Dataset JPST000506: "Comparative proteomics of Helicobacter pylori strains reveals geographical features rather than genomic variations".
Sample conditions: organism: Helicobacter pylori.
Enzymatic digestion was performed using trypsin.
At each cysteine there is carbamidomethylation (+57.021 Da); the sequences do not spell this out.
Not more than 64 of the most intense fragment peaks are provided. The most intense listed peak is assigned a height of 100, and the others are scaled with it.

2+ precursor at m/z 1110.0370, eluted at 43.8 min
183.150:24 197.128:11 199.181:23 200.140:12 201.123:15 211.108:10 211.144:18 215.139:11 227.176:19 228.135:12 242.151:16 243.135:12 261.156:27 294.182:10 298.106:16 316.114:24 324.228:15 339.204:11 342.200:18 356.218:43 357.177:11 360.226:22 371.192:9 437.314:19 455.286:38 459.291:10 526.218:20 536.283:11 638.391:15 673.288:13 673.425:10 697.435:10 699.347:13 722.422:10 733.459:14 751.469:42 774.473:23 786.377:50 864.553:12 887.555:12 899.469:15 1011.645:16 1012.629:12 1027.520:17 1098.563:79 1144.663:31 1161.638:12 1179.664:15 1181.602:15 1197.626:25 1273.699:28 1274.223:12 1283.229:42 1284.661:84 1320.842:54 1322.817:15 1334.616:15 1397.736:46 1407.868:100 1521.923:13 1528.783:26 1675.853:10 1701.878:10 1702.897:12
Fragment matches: 294.182 is y2 +FK, 536.283 is y4 +NQ, 699.347 is y5 +Y, 786.377 is y6 +S, 899.469 is y7 +I, 1027.520 is y8 +Q, 1098.563 is y9 +A, 1197.626 is y10 +V, 1284.661 is y11 +S, 1397.736 is y12 +L, 1528.783 is y13 +M, 1675.853 is y14 +F, 316.114 is b3 +EGE, 298.106 is b3-H2O, 526.218 is b5-H2O, 673.288 is b6-H2O
Hits: {"EGEIDFMLSVAQISYNQFK": "very high"}
Precursor error: -1.0 ppm
Explained intensity: 32%
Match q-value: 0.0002
Observed mass: 2218.059 Da
Residues whose order the peaks leave open: E1-E3, I4-D5, N16-Q17, F18-K19